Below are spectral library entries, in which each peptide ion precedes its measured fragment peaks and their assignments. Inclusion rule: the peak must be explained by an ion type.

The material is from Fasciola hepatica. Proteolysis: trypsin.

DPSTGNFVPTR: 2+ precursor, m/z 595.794
- (373.22 100) [y3]
- (790.42 89) [y7]
- (978.52 45) [y9]
- (891.49 40) [y8]
- (472.28 24) [y4]
- (383.15 21) [b4-H2O]
- (619.36 20) [y5]
- (719.30 20) [b7]
- (185.09 20) [a2]
- (586.79 20) [precursor-H2O^2]
- (458.19 20) [b5]
- (1075.54 18) [y10]
- (300.12 15) [b3]
- (282.11 13) [b3-H2O]
- (701.29 13) [b7-H2O]
- (213.09 11) [b2]
- (454.27 11) [y4-H2O]
- (572.23 11) [b6]
- (602.34 11) [y5-NH3]
- (401.17 9) [b4]
Estimated probability: 99%

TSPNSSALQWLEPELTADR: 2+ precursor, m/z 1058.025
- (801.41 100) [y7]
- (930.46 40) [y8]
- (1628.85 30) [y14]
- (886.43 27) [b9]
- (963.97 25) [y17^2]
- (1715.85 20) [y15]
- (1357.68 18) [y11]
- (212.10 16) [int PN]
- (462.22 16) [y4]
- (1541.78 15) [y13]
- (645.28 14) [b7]
- (740.36 14) [b8-H2O]
- (1470.77 14) [y12]
- (955.46 13) [y17-NH3^2]
- (1043.54 12) [y9]
- (1296.62 12) [b12-H2O]
- (758.37 11) [b8]
- (869.40 11) [b9-NH3]
- (912.45 11) [y8-H2O]
- (1185.60 9) [b11]
- (627.27 9) [b7-H2O]
- (1054.48 9) [b10-H2O]
- (1072.50 9) [b10]
- (1339.69 9) [y11-H2O]
- (1211.60 8) [y10-H2O]
- (575.32 7) [y5]
Estimated probability: 99%

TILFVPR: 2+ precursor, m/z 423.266
- (631.40 100) [y5]
- (187.14 35) [a2]
- (215.14 28) [b2]
- (845.52 10) [precursor]
- (371.23 10) [y3]
- (518.31 10) [y4]
- (328.22 6) [b3]
- (272.17 4) [y2]
- (744.47 2) [y6]
Estimated probability: 95%

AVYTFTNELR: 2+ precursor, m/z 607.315
- (1043.52 100) [y8]
- (880.44 64) [y7]
- (136.08 44) [imm(Y)]
- (779.42 39) [y6]
- (632.35 36) [y5]
- (531.29 30) [y4]
- (143.12 22) [a2]
- (435.22 19) [b4]
- (598.79 17) [precursor-NH3^2]
- (598.32 14) [precursor-H2O^2]
- (1142.56 11) [y9]
- (582.30 11) [b5]
- (780.36 11) [b7-NH3]
- (171.11 11) [b2]
Estimated probability: 99%

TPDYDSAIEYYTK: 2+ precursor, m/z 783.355
- (1464.65 100) [y12]
- (974.48 99) [y8]
- (1367.63 98) [y11]
- (592.22 70) [b5]
- (703.33 67) [y5]
- (816.41 55) [y6]
- (1089.50 48) [y9]
- (1252.55 48) [y10]
- (411.22 46) [y3]
- (314.14 45) [b3]
- (887.44 41) [y7]
- (574.28 33) [y4]
- (774.85 30) [precursor-NH3^2]
- (199.11 28) [b2]
- (992.44 22) [b9]
- (1318.55 19) [b11]
- (129.10 14) [y1-H2O]
- (661.24 13) [b6-H2O]
- (248.16 13) [y2]
Estimated probability: 99%

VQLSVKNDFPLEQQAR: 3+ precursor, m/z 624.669
- (822.93 100) [y14^2]
- (1031.53 93) [b9]
- (228.13 91) [b2]
- (823.45 84) [y7-H2O]
- (744.41 77) [y6]
- (841.46 70) [y7]
- (502.28 63) [y4]
- (884.48 51) [b8]
- (766.40 44) [y13^2]
- (1627.83 42) [y14-NH3]
- (428.24 35) [b4]
- (613.29 35) [y5-H2O]
- (1103.56 28) [y9]
- (211.11 28) [b2-NH3]
- (1345.68 25) [y11]
Estimated probability: 99%